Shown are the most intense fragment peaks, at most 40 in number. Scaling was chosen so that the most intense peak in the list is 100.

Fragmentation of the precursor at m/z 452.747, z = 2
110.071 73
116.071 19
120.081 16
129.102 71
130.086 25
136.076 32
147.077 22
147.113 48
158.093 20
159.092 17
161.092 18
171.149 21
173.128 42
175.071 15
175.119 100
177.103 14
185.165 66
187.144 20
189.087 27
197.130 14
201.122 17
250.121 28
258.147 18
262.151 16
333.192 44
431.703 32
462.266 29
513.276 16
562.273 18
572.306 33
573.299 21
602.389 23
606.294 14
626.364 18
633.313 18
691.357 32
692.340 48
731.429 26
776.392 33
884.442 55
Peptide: KGITGDWK [moderate] or LVQEYPR [very low]
The fragments do not clearly separate these candidates.
Measured neutral mass: 903.479 Da
Matched peaks under the best match:
147.113: y1
333.192: y2
606.294: y5
776.392: y7
572.306: b6
129.102: y1-18
130.086: y1-17
159.092: W immonium

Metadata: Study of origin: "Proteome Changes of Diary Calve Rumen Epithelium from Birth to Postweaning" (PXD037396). organism=Bos taurus. Experimental condition: strain: Holstein; material: rumen epithelium. Proteins were cut into peptides with trypsin. Peptides were fragmented with HCD and the spectra were recorded on Q Exactive HF.